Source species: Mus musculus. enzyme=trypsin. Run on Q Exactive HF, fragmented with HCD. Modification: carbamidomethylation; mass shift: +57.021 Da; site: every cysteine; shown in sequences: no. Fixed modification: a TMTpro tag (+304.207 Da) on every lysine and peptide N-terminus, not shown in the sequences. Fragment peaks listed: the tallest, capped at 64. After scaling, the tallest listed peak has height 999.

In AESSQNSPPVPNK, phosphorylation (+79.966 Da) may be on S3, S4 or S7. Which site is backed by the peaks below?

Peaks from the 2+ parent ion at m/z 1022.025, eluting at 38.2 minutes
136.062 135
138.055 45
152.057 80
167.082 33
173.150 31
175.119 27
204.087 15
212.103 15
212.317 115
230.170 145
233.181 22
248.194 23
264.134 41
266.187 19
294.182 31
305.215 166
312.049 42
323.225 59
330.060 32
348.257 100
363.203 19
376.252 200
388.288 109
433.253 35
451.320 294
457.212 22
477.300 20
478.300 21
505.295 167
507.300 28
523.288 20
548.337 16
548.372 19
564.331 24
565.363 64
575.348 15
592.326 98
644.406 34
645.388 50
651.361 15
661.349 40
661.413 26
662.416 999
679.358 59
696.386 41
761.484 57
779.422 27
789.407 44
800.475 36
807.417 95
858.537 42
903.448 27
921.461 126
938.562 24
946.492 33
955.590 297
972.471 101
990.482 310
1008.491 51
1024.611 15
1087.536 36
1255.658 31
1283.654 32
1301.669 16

With the modification at S7, the peptide reads AESSQNS[+79.9663]PPVPNK. Supporting ion data: b4 at 679.358, b5 at 807.417 and b6 at 921.461. Fit: S7, not S4. The ions b3 at 592.326, b5 at 807.417 and b6 at 921.461 fit S7 and not S3.

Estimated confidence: very high, 99%
Fragment ions:
212.103 internal PN
294.182 internal PPV
305.215 cleaved tag
348.257 a1
376.252 b1
451.320 y1
477.300 a2
478.300 y6^2
505.295 b2
548.337 y2-NH3
564.331 a3
565.363 y2
592.326 b3
644.406 y3-H2O
645.388 y3-NH3
651.361 a4
661.349 b4-H2O
662.416 y3
679.358 b4
761.484 y4
779.422 a5
789.407 b5-H2O
807.417 b5
858.537 y5
903.448 b6-H2O
921.461 b6
938.562 y6-NH3
955.590 y6
990.482 b7-H3PO4
1024.611 y7-H3PO4
1087.536 b8-H3PO4
1283.654 b10-H3PO4